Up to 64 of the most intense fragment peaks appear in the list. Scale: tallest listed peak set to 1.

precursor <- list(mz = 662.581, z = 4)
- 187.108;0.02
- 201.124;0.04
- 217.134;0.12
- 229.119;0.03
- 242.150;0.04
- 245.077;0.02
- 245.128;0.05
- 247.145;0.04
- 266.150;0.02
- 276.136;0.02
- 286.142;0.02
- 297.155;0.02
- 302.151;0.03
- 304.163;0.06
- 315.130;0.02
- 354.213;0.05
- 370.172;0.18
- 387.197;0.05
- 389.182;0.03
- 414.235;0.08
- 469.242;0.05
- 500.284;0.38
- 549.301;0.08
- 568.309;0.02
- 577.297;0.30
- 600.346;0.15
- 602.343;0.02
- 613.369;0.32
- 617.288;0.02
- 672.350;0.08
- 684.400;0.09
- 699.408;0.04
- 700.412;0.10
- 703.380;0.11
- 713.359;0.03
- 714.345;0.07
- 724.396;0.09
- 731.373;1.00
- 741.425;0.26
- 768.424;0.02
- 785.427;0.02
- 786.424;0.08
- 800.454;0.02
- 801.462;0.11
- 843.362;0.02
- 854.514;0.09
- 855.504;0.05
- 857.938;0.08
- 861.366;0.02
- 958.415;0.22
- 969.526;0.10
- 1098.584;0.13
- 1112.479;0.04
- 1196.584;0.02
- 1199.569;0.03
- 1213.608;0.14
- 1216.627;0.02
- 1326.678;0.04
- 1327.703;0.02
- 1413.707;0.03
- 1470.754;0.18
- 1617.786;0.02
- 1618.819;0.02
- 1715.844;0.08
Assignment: no peptide assigned

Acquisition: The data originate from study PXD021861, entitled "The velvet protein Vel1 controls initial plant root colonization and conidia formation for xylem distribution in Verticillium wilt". The sample derives from Verticillium dahliae JR2. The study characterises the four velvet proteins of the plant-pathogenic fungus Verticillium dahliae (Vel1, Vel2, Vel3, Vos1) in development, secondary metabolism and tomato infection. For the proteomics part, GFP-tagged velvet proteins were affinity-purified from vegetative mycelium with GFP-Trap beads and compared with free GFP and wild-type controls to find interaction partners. Proteins were cut into peptides with trypsin. Instrument = Q Exactive HF. Multiply charged fragments may be listed at their singly charged m/z, since the data were charge-deconvoluted.